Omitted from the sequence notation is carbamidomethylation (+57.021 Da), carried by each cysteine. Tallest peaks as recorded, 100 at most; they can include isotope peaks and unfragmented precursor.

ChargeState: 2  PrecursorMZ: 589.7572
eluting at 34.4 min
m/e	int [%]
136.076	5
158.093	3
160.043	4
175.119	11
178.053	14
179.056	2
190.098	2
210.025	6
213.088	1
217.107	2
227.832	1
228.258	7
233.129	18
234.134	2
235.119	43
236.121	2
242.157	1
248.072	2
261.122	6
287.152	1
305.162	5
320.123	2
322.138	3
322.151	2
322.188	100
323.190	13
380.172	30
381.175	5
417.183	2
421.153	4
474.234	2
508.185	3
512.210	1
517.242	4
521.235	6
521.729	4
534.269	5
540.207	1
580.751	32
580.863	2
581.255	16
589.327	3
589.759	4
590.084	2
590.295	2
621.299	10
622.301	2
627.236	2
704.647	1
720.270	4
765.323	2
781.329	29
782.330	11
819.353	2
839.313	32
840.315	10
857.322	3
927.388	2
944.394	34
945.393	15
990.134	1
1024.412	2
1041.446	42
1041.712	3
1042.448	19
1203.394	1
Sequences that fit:
1. HPYCSPDFR | 0.99
Formula: C52H71N15O15S | Mass error: +2.0 ppm | Bond coverage: 7 of 8 | Observed mass: 1177.500 Da
Peak annotations: 175.119 (y1), 322.188 (y2), 534.269 (y4), 621.299 (y5), 781.329 (y6), 944.394 (y7), 1041.446 (y8), 235.119 (b2), 857.322 (b7), 158.093 (y1-NH3), 305.162 (y2-NH3), 517.242 (y4-NH3), 1024.412 (y8-NH3), 217.107 (b2-H2O), 380.172 (b3-H2O), 540.207 (b4-H2O), 627.236 (b5-H2O), 839.313 (b7-H2O), 580.751 (prec-H2O 2+), 589.759 (prec 2+), 213.088 (internal PD), 233.129 (internal PY-CO), 248.072 (internal CS), 261.122 (internal PY), 421.153 (internal PYC), 508.185 (internal PYCS), 720.270 (internal PYCSPD), 136.076 (imm Y), 234.134 (internal PY-CO isotope), 236.121 (b2 isotope), 323.190 (y2 isotope), 381.175 (b3-H2O isotope), 581.255 (prec-H2O 2+ isotope), 622.301 (y5 isotope), 782.330 (y6 isotope), 840.315 (b7-H2O isotope), 945.393 (y7 isotope), 1042.448 (y8 isotope)

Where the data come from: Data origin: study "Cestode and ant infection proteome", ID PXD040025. Taxonomy: Temnothorax nylanderi. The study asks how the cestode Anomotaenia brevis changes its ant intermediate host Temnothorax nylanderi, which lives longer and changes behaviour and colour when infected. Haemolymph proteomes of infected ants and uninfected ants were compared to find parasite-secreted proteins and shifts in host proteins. The peptides result from digestion with trypsin. The measurements used Q Exactive HF as the mass spectrometer and HCD for fragmentation.